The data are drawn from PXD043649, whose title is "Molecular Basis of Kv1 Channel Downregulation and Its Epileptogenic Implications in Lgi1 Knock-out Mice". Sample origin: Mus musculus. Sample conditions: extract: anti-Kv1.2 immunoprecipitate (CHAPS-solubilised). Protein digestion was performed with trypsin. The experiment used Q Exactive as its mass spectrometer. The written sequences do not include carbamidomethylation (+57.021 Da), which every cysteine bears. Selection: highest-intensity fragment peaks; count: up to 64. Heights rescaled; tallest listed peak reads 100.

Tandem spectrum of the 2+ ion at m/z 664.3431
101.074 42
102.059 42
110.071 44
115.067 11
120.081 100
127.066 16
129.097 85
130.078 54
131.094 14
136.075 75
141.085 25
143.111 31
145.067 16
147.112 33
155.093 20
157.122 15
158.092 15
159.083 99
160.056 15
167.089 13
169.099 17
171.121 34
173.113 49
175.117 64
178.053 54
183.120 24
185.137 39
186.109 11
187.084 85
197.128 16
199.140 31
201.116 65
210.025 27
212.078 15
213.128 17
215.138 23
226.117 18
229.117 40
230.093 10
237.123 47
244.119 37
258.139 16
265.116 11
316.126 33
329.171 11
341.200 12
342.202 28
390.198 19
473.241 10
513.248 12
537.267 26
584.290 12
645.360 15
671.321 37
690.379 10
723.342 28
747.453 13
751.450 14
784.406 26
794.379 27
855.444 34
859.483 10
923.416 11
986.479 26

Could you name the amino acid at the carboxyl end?
Arginine, R.

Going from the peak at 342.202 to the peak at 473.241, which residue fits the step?
The match is methionine (M): gap 131.039, residue mass 131.040.

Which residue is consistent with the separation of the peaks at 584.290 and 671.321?
They sit 87.031 apart, and that matches serine (S) (residue mass 87.032).

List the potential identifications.
1. DLIMALSAGGHSR (prob. 99%)

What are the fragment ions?
175.12 y1; 513.25 y5; 584.29 y6; 671.32 y7; 784.41 y8; 855.44 y9; 986.48 y10; 229.12 b2; 342.20 b3; 473.24 b4; 158.09 y1-NH3; 110.07 immonium H

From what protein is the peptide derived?
Potassium voltage-gated channel subfamily A member 4 (Kcna4, Q61423), residues 338 to 350.